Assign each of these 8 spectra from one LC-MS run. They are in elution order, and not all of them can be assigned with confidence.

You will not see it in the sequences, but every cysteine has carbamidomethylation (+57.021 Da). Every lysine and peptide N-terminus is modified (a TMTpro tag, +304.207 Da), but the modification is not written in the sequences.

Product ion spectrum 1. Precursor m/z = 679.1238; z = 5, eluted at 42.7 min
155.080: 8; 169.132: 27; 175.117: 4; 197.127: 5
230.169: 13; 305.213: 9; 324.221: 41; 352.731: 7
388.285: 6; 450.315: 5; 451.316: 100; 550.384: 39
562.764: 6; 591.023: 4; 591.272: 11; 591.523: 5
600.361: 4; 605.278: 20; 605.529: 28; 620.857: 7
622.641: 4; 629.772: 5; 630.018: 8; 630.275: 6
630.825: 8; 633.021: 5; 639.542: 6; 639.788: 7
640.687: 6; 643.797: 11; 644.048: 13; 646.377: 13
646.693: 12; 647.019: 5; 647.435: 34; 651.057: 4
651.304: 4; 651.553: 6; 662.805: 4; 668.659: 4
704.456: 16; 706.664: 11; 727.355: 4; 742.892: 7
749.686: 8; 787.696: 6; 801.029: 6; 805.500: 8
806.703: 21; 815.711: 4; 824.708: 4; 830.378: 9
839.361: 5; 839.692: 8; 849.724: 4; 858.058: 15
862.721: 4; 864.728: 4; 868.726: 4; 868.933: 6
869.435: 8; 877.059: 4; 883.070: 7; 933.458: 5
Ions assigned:
451.316: y1 +K
550.384: y2 +V
647.435: y3 +P
324.221: y3 2+
704.456: y4 +G
352.731: y4 2+
805.500: y5 +T
727.355: b7 2+
839.361: b16 3+
620.857: b6-H3PO4 2+
742.892: b8-H3PO4 2+
868.933: b10-H3PO4 2+
933.458: b11-H3PO4 2+
155.080: internal-GP
169.132: internal-PV-CO
197.127: internal-PV
305.213: intact tag
839.692: b16 3+ isotope
869.435: b10-H3PO4 2+ isotope
ID: TKFAS(ph)DDEHDEHDENGATGPVK
Posterior probability: 80%
Close rivals: T(ph)KFASDDEHDEHDENGATGPVK 20%

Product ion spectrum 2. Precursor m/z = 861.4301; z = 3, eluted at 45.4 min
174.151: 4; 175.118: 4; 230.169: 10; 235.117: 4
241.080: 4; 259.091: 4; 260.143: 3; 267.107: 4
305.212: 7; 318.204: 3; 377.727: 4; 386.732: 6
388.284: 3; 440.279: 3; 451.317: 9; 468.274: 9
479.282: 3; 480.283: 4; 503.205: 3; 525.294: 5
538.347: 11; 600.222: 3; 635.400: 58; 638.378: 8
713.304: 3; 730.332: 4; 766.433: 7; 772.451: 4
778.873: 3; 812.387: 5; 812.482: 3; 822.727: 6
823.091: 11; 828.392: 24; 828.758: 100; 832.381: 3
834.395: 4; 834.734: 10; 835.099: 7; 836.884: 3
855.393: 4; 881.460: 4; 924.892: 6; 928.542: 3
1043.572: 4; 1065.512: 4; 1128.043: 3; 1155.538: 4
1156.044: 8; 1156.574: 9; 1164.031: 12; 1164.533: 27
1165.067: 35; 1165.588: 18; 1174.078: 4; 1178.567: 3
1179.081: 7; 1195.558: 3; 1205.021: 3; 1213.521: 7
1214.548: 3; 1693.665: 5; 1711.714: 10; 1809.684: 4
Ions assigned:
175.118: y1 +R
778.873: y10 2+
928.542: b6-H3PO4
1043.572: b7-H3PO4
1195.558: b15-H2O 2+
828.758: precursor-H3PO4 3+
305.212: intact tag
ID: RVALS(ph)DDETKETENMR
Posterior probability: 55%
Close rivals: nothing close

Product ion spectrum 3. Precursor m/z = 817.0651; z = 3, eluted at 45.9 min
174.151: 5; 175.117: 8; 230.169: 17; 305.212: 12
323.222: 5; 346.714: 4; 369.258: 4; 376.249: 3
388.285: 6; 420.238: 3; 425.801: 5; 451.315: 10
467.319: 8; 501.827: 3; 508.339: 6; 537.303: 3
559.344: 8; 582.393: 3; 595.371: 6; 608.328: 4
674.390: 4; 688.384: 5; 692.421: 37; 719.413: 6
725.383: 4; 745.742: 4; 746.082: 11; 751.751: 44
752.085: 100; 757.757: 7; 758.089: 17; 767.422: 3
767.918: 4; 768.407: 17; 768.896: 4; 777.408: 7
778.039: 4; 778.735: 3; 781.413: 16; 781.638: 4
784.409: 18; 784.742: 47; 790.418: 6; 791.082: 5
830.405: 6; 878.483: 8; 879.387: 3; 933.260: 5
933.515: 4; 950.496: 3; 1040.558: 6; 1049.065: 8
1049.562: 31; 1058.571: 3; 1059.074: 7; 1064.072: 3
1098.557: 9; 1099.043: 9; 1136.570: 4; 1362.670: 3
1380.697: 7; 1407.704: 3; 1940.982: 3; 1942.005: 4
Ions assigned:
451.315: y1 +K
508.339: y2 +G
595.371: y3 +S
692.421: y4 +P
346.714: y4 2+
878.483: y6 +GE
1136.570: y8 +EE
369.258: b1 2+ +K
425.801: b2 2+ +L
879.387: b9 2+
467.319: b3-H3PO4 2+
608.328: b5-H3PO4 2+
830.405: b9-H3PO4 2+
784.409: precursor-H3PO4 3+
305.212: intact tag
784.742: precursor-H3PO4 3+ isotope
ID: KLT(ph)S(ph)DEEGEPSGK
Posterior probability: 99%
Close rivals: nothing close
Calculated monoisotopic mass: 2448.2008 Da; Share of listed intensity explained: 29%; Bonds covered: 8 of 12; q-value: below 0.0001

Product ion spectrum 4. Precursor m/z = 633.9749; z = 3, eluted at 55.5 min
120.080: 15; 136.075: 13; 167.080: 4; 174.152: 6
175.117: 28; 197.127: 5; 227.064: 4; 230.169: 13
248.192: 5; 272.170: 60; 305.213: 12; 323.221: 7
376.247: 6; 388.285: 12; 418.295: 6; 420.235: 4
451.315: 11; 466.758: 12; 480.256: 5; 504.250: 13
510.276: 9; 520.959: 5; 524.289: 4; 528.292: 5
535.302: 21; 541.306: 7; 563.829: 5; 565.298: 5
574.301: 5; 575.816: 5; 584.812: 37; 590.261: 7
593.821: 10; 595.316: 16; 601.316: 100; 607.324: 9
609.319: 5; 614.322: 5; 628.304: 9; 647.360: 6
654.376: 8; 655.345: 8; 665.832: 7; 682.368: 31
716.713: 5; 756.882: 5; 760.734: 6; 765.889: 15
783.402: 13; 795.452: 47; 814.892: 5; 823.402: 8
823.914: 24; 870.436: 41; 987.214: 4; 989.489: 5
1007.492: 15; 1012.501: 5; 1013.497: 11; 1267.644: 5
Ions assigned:
175.117: y1 +R
272.170: y2 +P
535.302: b2 +TE
682.368: b3 +F
795.452: b4 +L
466.758: b5 2+ +H
510.276: b6 2+ +S
574.301: b7 2+ +Q
541.306: y5-H3PO4
655.345: y6-H3PO4
783.402: y7-H3PO4
870.436: y8-H3PO4
1007.492: y9-H3PO4
504.250: y9-H3PO4 2+
1267.644: y11-H3PO4
565.298: b7-H2O 2+
665.832: b9-H2O 2+
765.889: b11-H3PO4 2+
654.376: a3
601.316: precursor-H3PO4 3+
628.304: precursor-NH3 3+
120.080: immonium F
305.213: intact tag
ID: TEFLHSQNSLS(ph)PR
Posterior probability: 80%
Close rivals: TEFLHSQNS(ph)LSPR 20%

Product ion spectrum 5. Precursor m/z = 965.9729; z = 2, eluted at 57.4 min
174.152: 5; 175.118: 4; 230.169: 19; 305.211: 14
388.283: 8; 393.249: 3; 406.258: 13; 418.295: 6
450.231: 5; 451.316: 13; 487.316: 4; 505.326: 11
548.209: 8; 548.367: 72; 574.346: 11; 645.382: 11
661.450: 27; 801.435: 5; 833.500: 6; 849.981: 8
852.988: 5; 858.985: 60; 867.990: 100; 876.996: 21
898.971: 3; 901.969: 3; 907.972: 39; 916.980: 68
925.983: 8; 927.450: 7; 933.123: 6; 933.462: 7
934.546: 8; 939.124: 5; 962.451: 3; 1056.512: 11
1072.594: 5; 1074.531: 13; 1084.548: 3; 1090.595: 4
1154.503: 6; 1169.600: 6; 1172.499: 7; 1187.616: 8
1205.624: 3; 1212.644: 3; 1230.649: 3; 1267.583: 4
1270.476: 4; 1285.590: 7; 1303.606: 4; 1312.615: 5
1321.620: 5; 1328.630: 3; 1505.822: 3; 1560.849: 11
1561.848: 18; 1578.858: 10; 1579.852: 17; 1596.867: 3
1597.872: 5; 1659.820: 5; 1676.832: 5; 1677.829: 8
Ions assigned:
451.316: y1 +K
548.367: y2 +P
661.450: y3 +L
833.500: y5 +GD
934.546: y6 +T
406.258: b1 +T
505.326: b2 +V
1270.476: b9
1090.595: y8-H3PO4
1328.630: y10-H3PO4
487.316: b2-H2O
574.346: b3-H3PO4
645.382: b4-H3PO4
1172.499: b9-H3PO4
1285.590: b10-H3PO4
916.980: precursor-H3PO4 2+
305.211: intact tag
ID: TVS(ph)ASS(ph)TGDLPK
Posterior probability: 55%
Close rivals: TVS(ph)AS(ph)STGDLPK 40%

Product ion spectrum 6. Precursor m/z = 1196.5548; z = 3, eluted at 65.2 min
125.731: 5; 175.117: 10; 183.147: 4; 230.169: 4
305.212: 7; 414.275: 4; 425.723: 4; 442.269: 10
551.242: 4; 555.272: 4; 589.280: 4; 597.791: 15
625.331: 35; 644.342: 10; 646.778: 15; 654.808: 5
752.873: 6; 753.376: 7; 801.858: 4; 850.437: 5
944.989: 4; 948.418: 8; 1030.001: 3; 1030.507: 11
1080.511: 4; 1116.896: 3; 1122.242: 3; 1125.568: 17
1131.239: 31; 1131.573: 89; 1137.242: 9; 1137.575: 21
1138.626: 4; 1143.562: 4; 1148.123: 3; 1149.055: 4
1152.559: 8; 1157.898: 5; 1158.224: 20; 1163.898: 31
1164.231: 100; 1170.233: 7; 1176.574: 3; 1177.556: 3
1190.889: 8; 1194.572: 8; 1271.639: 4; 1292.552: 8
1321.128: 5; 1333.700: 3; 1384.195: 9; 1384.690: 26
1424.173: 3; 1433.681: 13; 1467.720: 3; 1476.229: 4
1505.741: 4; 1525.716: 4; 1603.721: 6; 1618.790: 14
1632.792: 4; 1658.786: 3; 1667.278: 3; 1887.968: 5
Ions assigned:
175.117: y1 +R
644.342: y5
1292.552: y11
646.778: y11 2+
801.858: y14 2+ +PVN
442.269: b1 +H
948.418: b6
1194.572: y11-H3PO4
597.791: y11-H3PO4 2+
654.808: y12-H3PO4 2+
752.873: y14-H3PO4 2+
1030.001: y19-H3PO4 2+
1271.639: y24-H3PO4 2+
1384.195: y26-H3PO4 2+
1424.173: y26-H2O 2+
625.331: b4-H3PO4
850.437: b6-H3PO4
425.723: b6-H3PO4 2+
1333.700: b11-H3PO4
1887.968: b16-H3PO4
414.275: a1
1163.898: precursor-H3PO4 3+
1190.889: precursor-NH3 3+
555.272: internal-PLSQE
305.212: intact tag
753.376: y14-H3PO4 2+ isotope
1164.231: precursor-H3PO4 3+ isotope
1384.690: y26-H3PO4 2+ isotope
ID: HGGS(ph)PQPLATTPLSQEPVNPPSEAS(ph)PTRDR
Posterior probability: 75%
Close rivals: HGGS(ph)PQPLATTPLSQEPVNPPS(ph)EASPTRDR 10%

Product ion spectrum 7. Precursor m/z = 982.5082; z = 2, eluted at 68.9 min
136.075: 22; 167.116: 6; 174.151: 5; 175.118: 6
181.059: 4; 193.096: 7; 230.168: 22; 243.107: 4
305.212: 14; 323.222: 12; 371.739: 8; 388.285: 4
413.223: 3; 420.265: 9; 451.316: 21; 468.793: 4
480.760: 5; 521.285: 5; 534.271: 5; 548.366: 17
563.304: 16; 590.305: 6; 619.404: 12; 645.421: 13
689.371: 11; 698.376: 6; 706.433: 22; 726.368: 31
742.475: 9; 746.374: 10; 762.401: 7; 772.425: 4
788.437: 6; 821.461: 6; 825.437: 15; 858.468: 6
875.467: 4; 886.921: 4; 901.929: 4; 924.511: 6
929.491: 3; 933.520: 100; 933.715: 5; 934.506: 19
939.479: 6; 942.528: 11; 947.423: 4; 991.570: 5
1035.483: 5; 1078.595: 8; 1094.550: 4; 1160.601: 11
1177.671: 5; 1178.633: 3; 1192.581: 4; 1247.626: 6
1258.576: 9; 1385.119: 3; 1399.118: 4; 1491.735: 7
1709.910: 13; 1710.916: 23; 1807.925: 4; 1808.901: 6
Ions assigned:
451.316: y1 +K
619.404: y3 +PA
706.433: y4 +S
821.461: y5 +D
991.570: y7 +GL
1078.595: y8 +S
1177.671: y9 +V
521.285: b2 +SE
1258.576: b9
590.305: b3-H3PO4
689.371: b4-H3PO4
788.437: b5-H3PO4
875.467: b6-H3PO4
1160.601: b9-H3PO4
1247.626: b10-H3PO4
933.520: precursor-H3PO4 2+
305.212: intact tag
ID: SES(ph)VVSGLDSPAK
Posterior probability: 95%
Close rivals: nothing close
Calculated monoisotopic mass: 1963.0160 Da; Share of listed intensity explained: 39%; Bonds covered: 8 of 12; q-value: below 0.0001

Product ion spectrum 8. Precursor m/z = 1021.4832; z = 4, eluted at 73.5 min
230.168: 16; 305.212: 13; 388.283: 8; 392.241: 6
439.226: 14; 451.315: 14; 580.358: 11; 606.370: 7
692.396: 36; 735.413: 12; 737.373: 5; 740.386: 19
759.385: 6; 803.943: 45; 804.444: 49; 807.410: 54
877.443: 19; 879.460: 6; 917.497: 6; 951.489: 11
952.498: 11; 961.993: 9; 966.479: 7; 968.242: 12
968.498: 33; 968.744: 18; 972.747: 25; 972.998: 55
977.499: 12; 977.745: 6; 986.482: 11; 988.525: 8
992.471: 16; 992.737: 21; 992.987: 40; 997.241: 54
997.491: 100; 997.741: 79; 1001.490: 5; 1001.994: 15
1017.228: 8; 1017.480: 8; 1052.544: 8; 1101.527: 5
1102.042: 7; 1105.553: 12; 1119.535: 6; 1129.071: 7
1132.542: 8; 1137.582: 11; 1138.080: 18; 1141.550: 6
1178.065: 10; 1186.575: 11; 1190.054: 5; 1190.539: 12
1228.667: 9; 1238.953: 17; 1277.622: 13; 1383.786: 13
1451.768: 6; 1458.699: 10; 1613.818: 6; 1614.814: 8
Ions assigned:
451.315: y1 +K
580.358: y2 +E
740.386: y3 +C
877.443: y4 +H
439.226: y4 2+
992.471: y5 +D
1105.553: y6 +I
1613.818: y11
807.410: y11 2+
392.241: b1 +S
606.370: b3 +TL
735.413: b4 +E
951.489: b6 +SE
1383.786: b7 +K
692.396: b7 2+
1001.490: b13 2+
1101.527: b15 2+ +AE
803.943: b10-H3PO4 2+
992.987: b13-NH3 2+
1052.544: b15-H3PO4 2+
1186.575: b17-H3PO4 2+
1017.228: precursor-NH3 4+
305.212: intact tag
804.444: b10-H3PO4 2+ isotope
952.498: b6 isotope
1017.480: precursor-NH3 4+ isotope
1614.814: y11 isotope
ID: STLESEKPGS(ph)PEAAETS(ph)PPSNIIDHCEK
Posterior probability: 95%
Close rivals: STLESEKPGS(ph)PEAAET(ph)SPPSNIIDHCEK 5%
Calculated monoisotopic mass: 4081.9414 Da; Share of listed intensity explained: 41%; Bonds covered: 14 of 27

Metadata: Species listed for the study: Homo sapiens and Bos taurus. The study develops a post-labelling treatment to reverse over-labelling of serine, threonine and tyrosine residues by NHS-ester isobaric (TMT) reagents, aiming to improve identification and quantitation. A BSA/casein digest was treated with methanol, ammonium hydroxide, hydroxylamine or methylamine, and TMTpro-labelled Expi293 human cell peptides were quenched with Tris, hydroxylamine or methylamine, then pooled and phospho-enriched to test compatibility with phosphopeptides. Digestion protease: trypsin. Instrument and fragmentation method: Orbitrap Ascend, HCD.